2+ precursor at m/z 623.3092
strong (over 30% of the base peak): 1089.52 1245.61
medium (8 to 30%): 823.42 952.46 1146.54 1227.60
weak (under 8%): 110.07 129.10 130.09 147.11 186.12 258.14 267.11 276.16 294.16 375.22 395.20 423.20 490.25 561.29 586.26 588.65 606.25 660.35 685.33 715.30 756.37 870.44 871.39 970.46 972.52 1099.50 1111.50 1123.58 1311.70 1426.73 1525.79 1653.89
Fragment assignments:
| m/z | ion |
|---|---|
| 147.11 | y(1) +K |
| 276.16 | y(2) +E |
| 375.22 | y(3) +V |
| 490.25 | y(4) +D |
| 561.29 | y(5) +A |
| 660.35 | y(6) +V |
| 823.42 | y(7) +Y |
| 952.46 | y(8) +E |
| 1089.52 | y(9) +H |
| 1146.54 | y(10) +G |
| 294.16 | b(3) +VGH |
| 423.20 | b(4) +E |
| 586.26 | b(5) +Y |
| 685.33 | b(6) +V |
| 756.37 | b(7) +A |
| 871.39 | b(8) +D |
| 970.46 | b(9) +V |
| 1099.50 | b(10) +E |
| 130.09 | y(1)-NH3 |
| 258.14 | y(2)-H2O |
| 129.10 | a(2) |
| 395.20 | a(4) |
| 1245.61 | parent |
| 267.11 | internal HE |
| 110.07 | H immonium |
Match: VGHEYVADVEK [0.99]
Mods: none | Chemical formula: C55H84N14O19 | Calculated mass: 1244.6037 Da | Error: +0.1 ppm | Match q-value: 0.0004 | Protein match: Hematopoietic lineage cell-specific protein (Hcls1, P49710) | Residues: 99-109 | Protein's organism: Mus musculus | Precursor neutral mass: 1244.604 Da | Specificity: one end was not made by the enzyme

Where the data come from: The sample was prepared from Mus musculus. Experimental condition: material: CD4+ effector T cells; extract: Strep-Tactin affinity purification of PD-1 complexes. The digest was prepared with trypsin. Instrument = Orbitrap Fusion Lumos. Multiply charged fragments may be listed at their singly charged m/z, since the data were charge-deconvoluted.